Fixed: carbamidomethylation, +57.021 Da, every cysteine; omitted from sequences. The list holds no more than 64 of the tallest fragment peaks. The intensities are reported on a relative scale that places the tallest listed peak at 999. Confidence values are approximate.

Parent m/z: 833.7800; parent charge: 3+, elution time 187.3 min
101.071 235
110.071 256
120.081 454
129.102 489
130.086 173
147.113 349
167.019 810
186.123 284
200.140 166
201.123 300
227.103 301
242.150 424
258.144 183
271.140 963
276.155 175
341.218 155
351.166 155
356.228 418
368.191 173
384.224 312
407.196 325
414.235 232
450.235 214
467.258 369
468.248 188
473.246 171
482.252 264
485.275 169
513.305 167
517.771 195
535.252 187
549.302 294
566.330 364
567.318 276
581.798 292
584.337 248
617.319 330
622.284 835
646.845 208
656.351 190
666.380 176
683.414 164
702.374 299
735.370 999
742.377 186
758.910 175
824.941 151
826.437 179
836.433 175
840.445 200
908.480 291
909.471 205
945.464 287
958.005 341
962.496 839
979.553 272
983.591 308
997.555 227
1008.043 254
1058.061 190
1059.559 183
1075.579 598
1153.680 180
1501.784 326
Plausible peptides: {"VGNLTVVGKEPESILQVLSQMEK at M+1": 0.90}
Theoretical neutral mass: 2497.3462 Da; Matched intensity: 68%; Source protein: Aspartate aminotransferase, cytoplasmic (GOT1, P17174); Taxon: Homo sapiens; Order taken from the database: V1-N3, G8-E10, P11-I14, Q16-V17
Annotation: imm. Q 101.071 | a2 129.102 | y1-NH3 130.086 | y1 147.113 | GK internal 186.123 | TV internal 201.123 | EP internal 227.103 | LQ internal 242.150 | y2-H2O 258.144 | b3 271.140 | y2 276.155 | LQV internal 341.218 | a4 356.228 | y6²⁺ 368.191 | b4 384.224 | y3 407.196 | VGKE internal 414.235 | b5-H2O 467.258 | b5-NH3 468.248 | y8-NH3²⁺ 473.246 | b5 485.275 | y4 535.252 | b6-H2O 566.330 | b6-NH3 567.318 | b6 584.337 | y5 622.284 | b13-H2O²⁺ 646.845 | b7-NH3 666.380 | b7 683.414 | y6 735.370 | y16²⁺ 908.480 | y8-NH3 945.464 | y17²⁺ 958.005 | y8 962.496 | b10-H2O 979.553 | b10 997.555 | y19²⁺ 1058.061 | y9 1075.579 | y13 1501.784

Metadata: Material from Homo sapiens was analysed. Recorded for this sample: material: prostate tissue, FFPE radical prostatectomy; method: Super-SILAC spike-in standard, Q Exactive; extract: whole cell protein extract, FASP digest, SAX fractionation. The protein sample was treated with trypsin for digestion. Acquired with HCD fragmentation.